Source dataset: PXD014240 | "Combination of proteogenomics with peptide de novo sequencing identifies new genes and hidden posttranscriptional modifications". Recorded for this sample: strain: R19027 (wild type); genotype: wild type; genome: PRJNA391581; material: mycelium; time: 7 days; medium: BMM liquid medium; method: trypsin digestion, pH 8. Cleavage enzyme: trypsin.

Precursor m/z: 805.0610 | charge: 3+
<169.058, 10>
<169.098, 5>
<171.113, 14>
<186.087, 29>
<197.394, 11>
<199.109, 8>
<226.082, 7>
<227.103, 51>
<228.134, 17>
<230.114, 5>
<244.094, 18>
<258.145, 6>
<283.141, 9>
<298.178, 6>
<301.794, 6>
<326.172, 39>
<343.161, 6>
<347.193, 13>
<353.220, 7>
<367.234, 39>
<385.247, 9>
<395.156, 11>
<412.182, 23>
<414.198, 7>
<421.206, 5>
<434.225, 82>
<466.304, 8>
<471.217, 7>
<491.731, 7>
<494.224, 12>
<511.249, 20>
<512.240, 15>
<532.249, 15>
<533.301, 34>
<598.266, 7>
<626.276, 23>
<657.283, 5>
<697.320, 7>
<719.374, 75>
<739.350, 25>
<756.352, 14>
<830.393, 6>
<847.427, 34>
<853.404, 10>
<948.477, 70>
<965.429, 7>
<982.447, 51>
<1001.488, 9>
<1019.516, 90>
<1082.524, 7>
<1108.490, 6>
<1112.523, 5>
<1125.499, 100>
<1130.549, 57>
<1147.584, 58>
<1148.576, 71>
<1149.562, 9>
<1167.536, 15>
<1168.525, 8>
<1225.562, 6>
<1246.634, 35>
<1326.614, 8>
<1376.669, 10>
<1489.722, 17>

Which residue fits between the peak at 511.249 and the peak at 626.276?
Gap 115.027: asparagine (N) with deamidation, residue mass 115.027.

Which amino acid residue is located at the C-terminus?
That is lysine (K).

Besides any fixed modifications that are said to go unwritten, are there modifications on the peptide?
Yes, as follows: deamidation on N6.

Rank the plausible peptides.
  ANPEVN[Deamidated]ANLNEVQATQWVSAEK	0.95

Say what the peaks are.
b2-17 = 169.06 | b2 = 186.09 | internal PE-28 = 199.11 | internal NE-18 = 226.08 | internal PE = 227.10 | internal NL = 228.13 | internal TQ = 230.11 | internal NE = 244.09 | y2-18 = 258.15 | b3 = 283.14 | internal PEV = 326.17 | internal NEV = 343.16 | y3 = 347.19 | b4-17 = 395.16 | b4 = 412.18 | internal N[Deamidated]ANL = 414.20 | y4 = 434.23 | internal NLNE = 471.22 | b5-17 = 494.22 | b5 = 511.25 | y5 = 533.30 | b6 = 626.28 | b7 = 697.32 | y6 = 719.37 | y7-17 = 830.39 | y7 = 847.43 | y8 = 948.48 | y18^2 = 1001.49 | y9 = 1019.52 | y10-17 = 1130.55 | y10 = 1147.58 | b11 = 1167.54 | y11 = 1246.63 | b13-18 = 1376.67 | y13 = 1489.72

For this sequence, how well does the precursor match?
The m/z calculates to 805.0592, so the error is +2.3 ppm.